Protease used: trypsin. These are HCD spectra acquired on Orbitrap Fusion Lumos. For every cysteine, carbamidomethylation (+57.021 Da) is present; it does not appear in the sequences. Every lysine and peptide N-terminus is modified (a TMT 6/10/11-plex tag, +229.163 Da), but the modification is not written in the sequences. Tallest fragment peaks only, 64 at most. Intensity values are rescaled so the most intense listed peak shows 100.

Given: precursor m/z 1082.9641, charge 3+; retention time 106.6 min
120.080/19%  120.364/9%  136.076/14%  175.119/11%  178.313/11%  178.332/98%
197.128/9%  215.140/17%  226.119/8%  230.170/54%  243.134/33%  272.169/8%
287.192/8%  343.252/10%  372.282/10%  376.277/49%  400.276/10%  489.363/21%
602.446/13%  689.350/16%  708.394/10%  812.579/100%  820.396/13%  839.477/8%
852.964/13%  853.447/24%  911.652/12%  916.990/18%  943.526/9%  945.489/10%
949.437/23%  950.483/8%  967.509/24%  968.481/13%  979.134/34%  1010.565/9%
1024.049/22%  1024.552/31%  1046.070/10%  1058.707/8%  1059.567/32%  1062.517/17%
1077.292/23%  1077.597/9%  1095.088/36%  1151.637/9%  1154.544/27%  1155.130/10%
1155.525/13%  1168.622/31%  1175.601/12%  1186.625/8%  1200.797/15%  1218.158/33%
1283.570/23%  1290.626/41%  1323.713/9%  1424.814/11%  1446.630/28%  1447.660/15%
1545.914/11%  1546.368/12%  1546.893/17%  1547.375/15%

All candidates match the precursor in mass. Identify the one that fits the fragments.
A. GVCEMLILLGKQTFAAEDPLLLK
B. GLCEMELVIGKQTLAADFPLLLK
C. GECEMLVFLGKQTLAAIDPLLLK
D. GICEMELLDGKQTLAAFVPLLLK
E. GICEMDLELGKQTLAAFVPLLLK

Answer: D
How many b and y ions match? 6 for A, 11 for B, 7 for C, 24 for D and 21 for E.

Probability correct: 99%
Peak identities: {"812.579": "y5", "230.170": "intact tag", "376.277": "y1", "1290.626": "b9", "1095.088": "b16 2+", "979.134": "y14 2+", "243.134": "EL internal", "1218.158": "b18 2+", "1059.567": "b15 2+", "1168.622": "b17 2+", "1024.552": "b14 2+ iso1", "967.509": "b13 2+", "949.437": "b6", "1077.292": "precursor-NH3 3+", "1024.049": "b14 2+", "489.363": "y2", "120.080": "imm. F", "916.990": "b12 2+", "215.140": "TL internal", "1062.517": "b7", "689.350": "b4", "1200.797": "y9", "852.964": "b11 2+", "602.446": "y3", "820.396": "b5", "911.652": "y6", "1175.601": "b8", "372.282": "a2", "400.276": "b2", "197.128": "VP internal", "287.192": "b1", "1058.707": "y7"}